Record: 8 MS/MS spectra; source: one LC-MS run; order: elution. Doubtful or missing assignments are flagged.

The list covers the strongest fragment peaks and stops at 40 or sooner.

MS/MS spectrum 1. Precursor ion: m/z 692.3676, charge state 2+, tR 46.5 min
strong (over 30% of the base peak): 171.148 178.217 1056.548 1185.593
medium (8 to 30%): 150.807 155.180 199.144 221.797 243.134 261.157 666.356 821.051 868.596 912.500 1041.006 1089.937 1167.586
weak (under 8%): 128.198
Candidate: VVEGSFVYK(+114.04)GGK
P(correct): 85%
Lower-ranked matches: VVEGSFVYKGGK(+114.04) (confidence 5%)
Mods: a diglycine remnant of ubiquitin on K9
Calculated mass: 1382.7194 Da
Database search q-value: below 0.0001
Measured neutral mass: 1382.721 Da
Fragment matches, assuming the first: a2 171.15, b2 199.14, y3 261.16, y5 666.36, y7 912.50, y9 1056.55, y10-H2O 1167.59, y10 1185.59

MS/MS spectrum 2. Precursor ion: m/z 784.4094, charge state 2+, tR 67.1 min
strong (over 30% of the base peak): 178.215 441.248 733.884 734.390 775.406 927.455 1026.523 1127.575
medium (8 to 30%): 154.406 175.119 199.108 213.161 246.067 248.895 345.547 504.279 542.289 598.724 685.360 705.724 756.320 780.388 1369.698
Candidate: TPK(+114.04)TVFFESLER
P(correct): 99%
Mods: a diglycine remnant of ubiquitin on K3
Calculated mass: 1566.8042 Da
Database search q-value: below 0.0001
Measured neutral mass: 1566.804 Da
Fragment matches: y1 175.12, b2 199.11, b3 441.25, y4 504.28, b4 542.29, y10++ 685.36, y11++ 733.88, y11++ 13C 734.39, prec-H2O++ 775.41, y6 780.39, y7 927.46, y8 1026.52, y9 1127.58, y10 1369.70

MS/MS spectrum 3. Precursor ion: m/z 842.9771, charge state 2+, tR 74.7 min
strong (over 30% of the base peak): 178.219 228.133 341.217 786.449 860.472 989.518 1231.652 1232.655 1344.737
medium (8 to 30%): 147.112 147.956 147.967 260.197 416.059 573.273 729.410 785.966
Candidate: INLLK(+114.04)ETEQLEIK
P(correct): 99%
Mods: a diglycine remnant of ubiquitin on K5
Calculated mass: 1683.9407 Da
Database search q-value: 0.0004
Measured neutral mass: 1683.940 Da
Fragment matches: y1 147.11, b2 228.13, y2 260.20, b3 341.22, y11++ 729.41, y12++ 786.45, y7 860.47, y8 989.52, y9 1231.65, y9 13C 1232.66, y10 1344.74

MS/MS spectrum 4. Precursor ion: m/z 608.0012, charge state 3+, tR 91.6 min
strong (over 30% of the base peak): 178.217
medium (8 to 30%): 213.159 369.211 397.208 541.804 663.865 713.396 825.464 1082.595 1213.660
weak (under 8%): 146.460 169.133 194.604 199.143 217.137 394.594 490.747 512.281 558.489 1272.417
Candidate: (-17.03)-QSVVVLMGSLAK(+114.04)HLDK
P(correct): 85%
Mods: cyclisation to pyroglutamate on the N-terminus and a diglycine remnant of ubiquitin on K12
Calculated mass: 1820.9819 Da
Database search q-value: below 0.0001
Measured neutral mass: 1820.982 Da
Fragment matches: internal VV 199.14, internal VL 213.16, a4 369.21, b4 397.21, y4 512.28, y9++ 541.80, y11++ 663.87, y12++ 713.40, y6 825.46, y9 1082.60, y10 1213.66

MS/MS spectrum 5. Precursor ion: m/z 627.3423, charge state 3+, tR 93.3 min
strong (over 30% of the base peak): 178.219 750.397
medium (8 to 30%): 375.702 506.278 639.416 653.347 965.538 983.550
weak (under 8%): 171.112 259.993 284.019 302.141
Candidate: VALK(+114.04)LDQTFPFSLMR
P(correct): 90%
Mods: a diglycine remnant of ubiquitin on K4
Calculated mass: 1879.0026 Da
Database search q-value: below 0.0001
Measured neutral mass: 1879.005 Da
Fragment matches: b2 171.11, y6++ 375.70, y4 506.28, b5 639.42, y5 653.35, y6 750.40, b8-H2O 965.54, b8 983.55

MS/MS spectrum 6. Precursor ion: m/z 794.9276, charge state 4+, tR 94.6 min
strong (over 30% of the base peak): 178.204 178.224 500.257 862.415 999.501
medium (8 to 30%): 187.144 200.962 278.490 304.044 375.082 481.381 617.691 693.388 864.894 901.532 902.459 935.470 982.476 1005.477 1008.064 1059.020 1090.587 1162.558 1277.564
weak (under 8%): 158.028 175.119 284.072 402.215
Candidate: K(+114.04)LPLAGQVLLKSGYAFVDYPDQNWAIR
P(correct): 40%
Lower-ranked matches: KLPLAGQVLLK(+114.04)SGYAFVDYPDQNWAIR (confidence 15%)
Measured neutral mass: 3175.681 Da
Fragment matches, assuming the first: y1 175.12, y8++ 500.26, y7 902.46, y8-NH3 982.48, y8 999.50, b18++ 1008.06, y9 1162.56

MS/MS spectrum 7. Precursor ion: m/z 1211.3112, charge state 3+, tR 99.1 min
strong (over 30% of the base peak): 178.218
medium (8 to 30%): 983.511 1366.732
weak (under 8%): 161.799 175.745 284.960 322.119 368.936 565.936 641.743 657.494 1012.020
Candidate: SLLETNEIPSLILWGPPGC(+57.02)GK(+114.04)TTLAHIIASNSK
P(correct): 60%
Measured neutral mass: 3630.912 Da
Fragment matches: y18++ 983.51, y19++ 1012.02, y25++ 1366.73

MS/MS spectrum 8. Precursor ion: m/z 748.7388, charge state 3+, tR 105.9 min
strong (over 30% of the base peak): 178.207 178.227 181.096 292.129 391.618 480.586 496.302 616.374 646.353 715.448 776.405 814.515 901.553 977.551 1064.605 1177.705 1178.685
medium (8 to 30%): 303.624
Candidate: YQYAELGK(+114.04)LYSVVSQLIR
P(correct): 90%
Mods: a diglycine remnant of ubiquitin on K8
Calculated mass: 2243.1950 Da
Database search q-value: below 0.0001
Measured neutral mass: 2243.195 Da
Fragment matches: b2 292.13, y5 616.37, y6 715.45, y7 814.52, y8 901.55, y9 1064.61, y10 1177.71

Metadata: The sample derives from Homo sapiens. The sample: strain: HEK293T; material: cells; genotype: mysterin RING finger mutant (H4014N) overexpression; extract: K-ε-GG ubiquitin remnant peptide enrichment. Enzymatic digestion was performed using trypsin. Fragmentation was carried out by HCD, with Orbitrap Fusion Lumos as the instrument.